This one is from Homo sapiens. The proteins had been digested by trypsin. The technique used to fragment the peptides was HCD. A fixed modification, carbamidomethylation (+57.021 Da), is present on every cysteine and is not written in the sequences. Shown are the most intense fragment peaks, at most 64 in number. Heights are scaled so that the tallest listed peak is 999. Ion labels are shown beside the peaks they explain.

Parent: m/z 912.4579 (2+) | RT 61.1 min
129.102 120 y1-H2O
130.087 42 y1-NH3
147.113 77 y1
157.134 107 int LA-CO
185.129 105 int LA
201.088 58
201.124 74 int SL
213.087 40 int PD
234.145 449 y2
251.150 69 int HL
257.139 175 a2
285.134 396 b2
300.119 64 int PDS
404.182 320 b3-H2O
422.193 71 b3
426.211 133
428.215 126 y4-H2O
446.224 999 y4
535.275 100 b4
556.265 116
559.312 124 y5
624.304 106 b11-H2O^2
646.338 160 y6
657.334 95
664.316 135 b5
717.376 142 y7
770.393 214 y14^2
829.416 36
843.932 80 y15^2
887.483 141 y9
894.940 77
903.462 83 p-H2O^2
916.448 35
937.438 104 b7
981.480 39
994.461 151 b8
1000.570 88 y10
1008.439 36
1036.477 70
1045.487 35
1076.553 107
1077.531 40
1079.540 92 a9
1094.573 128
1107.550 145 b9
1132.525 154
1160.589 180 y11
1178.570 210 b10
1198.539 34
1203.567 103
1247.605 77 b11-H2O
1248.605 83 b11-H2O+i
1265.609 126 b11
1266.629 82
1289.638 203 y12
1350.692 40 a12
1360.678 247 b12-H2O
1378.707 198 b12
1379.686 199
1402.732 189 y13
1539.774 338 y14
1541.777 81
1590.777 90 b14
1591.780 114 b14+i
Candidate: HFHLECLGLASLPDSK, probability 99%
Mods: only the fixed ones
Formula: C81H126N22O24S
Calculated mass: 1822.9036 Da
Mass error: -1.3 ppm
Backbone bonds with an ion: 14 of 15
Protein: Histone-lysine N-methyltransferase NSD3 (NSD3, Q9BZ95)
Protein positions: 724-739
Measured neutral mass: 1822.901 Da
Order taken from the database: P13-D14